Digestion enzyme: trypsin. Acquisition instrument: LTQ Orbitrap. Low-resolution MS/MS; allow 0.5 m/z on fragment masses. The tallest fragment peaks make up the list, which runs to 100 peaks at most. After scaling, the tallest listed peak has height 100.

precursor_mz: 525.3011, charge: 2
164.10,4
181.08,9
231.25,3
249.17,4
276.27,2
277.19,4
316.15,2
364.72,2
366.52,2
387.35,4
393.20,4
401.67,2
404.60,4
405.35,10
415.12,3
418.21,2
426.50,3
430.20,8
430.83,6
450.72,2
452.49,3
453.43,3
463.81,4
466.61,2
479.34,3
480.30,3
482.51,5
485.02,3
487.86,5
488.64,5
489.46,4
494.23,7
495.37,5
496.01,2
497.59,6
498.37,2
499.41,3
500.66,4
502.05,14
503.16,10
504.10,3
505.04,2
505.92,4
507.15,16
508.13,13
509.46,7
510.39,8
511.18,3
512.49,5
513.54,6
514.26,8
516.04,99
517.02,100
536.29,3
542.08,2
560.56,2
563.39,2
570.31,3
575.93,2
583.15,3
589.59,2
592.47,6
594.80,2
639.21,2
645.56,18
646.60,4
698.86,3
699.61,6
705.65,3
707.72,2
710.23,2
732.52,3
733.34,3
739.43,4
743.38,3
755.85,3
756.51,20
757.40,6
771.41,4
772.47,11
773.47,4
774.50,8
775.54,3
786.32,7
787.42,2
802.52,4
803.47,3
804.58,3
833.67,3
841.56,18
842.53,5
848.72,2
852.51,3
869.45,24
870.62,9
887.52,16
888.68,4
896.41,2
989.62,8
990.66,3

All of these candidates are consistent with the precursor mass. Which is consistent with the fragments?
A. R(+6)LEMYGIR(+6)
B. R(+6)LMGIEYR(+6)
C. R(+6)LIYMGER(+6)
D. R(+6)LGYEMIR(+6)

Answer: A

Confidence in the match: almost certain, 99%
Ion assignments:
181.08: y1 +R(+6)
645.56: y5
774.50: y6 +E
887.52: y7 +L
405.35: b3 +R(+6)LE
536.29: b4 +M
756.51: b6 +YG
869.45: b7 +I
387.35: b3-H2O
739.43: b6-NH3
852.51: b7-NH3
841.56: a7
516.04: precursor-H2O^2
646.60: y5+i
775.54: y6+i
870.62: b7+i
888.68: y7+i